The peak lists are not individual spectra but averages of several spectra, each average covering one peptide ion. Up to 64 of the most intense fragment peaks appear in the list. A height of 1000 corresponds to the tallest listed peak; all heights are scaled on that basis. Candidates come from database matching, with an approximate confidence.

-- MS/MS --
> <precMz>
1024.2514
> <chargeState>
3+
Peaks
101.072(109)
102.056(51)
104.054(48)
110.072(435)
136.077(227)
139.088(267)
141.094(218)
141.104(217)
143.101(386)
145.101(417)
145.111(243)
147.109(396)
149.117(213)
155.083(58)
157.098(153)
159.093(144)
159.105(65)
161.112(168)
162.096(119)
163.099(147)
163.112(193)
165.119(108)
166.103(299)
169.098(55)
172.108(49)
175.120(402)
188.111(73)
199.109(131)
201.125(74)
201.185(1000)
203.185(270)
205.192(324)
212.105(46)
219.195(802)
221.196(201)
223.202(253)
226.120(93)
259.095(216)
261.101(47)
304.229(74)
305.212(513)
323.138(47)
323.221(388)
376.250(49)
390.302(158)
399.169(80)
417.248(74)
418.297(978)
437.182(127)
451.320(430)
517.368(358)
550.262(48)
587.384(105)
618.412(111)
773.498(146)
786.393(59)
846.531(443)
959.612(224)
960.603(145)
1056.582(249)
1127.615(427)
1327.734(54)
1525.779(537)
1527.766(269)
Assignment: [+304.2054]-IVTLDIPGK[+304.2054]PWDTPQLAAELER, 90%
Mods: an iTRAQ 8-plex tag on the N-terminus and an iTRAQ 8-plex tag on K9
Molecular formula: C126[13C]14H228N34[15N]2O40
Calculated mass: 3069.7324 Da
Share of listed intensity explained: 35%
Cleavages seen: 9 of 21
Labelled peaks: {"y1": 175.12, "y3": 417.25, "y10": 1127.62, "y13": 1525.78, "y16++": 1056.58, "b1": 418.30, "b2": 517.37, "b3": 618.41, "b5": 846.53, "b6": 959.61, "b9++": 773.50, "a1": 390.30, "int. PWD": 399.17, "int. PGK[+304.2054]": 587.38, "immonium Q": 101.07, "immonium E": 102.06, "immonium W": 159.09, "whole tag": 305.21, "b6 isotope": 960.60}

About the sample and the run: Species of origin: Escherichia coli. The spectra were recorded with HCD fragmentation.